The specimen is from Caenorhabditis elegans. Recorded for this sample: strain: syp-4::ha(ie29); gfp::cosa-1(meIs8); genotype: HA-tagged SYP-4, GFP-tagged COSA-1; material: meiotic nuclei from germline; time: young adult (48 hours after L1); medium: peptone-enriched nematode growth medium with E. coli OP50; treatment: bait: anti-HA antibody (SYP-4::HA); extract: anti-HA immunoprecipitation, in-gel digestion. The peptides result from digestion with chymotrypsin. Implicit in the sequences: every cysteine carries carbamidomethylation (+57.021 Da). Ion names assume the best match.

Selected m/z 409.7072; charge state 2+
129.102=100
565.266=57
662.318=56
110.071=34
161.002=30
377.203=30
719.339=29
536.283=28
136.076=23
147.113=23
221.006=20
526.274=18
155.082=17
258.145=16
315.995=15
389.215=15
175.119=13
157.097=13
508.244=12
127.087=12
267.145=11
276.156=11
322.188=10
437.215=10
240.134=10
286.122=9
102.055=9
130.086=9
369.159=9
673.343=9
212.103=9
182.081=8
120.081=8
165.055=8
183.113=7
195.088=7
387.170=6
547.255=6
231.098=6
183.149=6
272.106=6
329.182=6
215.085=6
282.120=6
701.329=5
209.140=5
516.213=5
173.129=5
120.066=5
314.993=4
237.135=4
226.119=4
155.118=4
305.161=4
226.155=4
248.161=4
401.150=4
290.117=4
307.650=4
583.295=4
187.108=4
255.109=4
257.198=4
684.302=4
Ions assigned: 102.055 immonium E | 127.087 int(GP-CO) | 129.102 a2 | 130.086 y1-NH3 | 147.113 y1 | 155.082 int(GP) | 157.097 b2 | 212.103 int(GPG) | 226.155 a3 | 231.098 int(TE) | 258.145 y2-H2O | 272.106 int(GMT-H2O) | 276.156 y2 | 286.122 int(PGM) | 290.117 int(GMT) | 377.203 y3 | 387.170 int(PGMT) | 508.244 y4 | 516.213 int(PGMTE) | 547.255 y5-H2O | 565.266 y5 | 662.318 y6 | 701.329 y7-H2O | 719.339 y7
ID: VGPGMTEK (prob. 99%)
Modifications: none; Calculated mass: 817.4004 Da; Precursor mass error: -0.7 ppm; Backbone bonds with an ion: 7 of 7; Source protein: Small-subunit processome (CELE_F27C1.6, P91280); Protein positions: 542-549